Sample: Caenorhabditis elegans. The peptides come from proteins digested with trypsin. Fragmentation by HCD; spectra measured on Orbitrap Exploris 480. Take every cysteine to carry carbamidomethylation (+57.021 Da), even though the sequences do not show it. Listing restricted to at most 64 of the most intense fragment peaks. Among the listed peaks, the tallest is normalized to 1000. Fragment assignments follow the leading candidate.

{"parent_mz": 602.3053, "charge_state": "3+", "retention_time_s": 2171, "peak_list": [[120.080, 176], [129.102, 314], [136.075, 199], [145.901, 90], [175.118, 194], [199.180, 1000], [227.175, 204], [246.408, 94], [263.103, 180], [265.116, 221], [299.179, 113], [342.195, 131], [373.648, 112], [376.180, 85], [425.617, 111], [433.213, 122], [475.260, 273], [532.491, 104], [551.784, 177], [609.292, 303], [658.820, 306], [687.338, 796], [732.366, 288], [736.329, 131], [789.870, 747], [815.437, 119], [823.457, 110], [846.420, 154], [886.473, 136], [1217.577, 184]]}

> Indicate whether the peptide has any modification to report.
No reportable modification.

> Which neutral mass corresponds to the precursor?
1803.894 Da = 3 × (m/z − 1.00728).

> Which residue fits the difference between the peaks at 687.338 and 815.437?
The step is 128.099; lysine (K) has residue mass 128.095 and matches it.

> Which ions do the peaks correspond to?
175.118 y1; 475.260 y5; 687.338 y7; 815.437 y8; 886.473 y9; 551.784 y11++; 1217.577 y12; 609.292 y12++; 658.820 y13++; 732.366 y14++; 789.870 y15++; 846.420 y16++; 227.175 b2; 199.180 a2; 263.103 internal DF; 120.080 imm F

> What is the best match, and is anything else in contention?
LIDFVDSEAKPDAGTAR
Assignment confidence: very strong, 99%

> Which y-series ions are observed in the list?
y1, y5, y7, y8, y9, y11, y12, y13, y14, y15 and y16.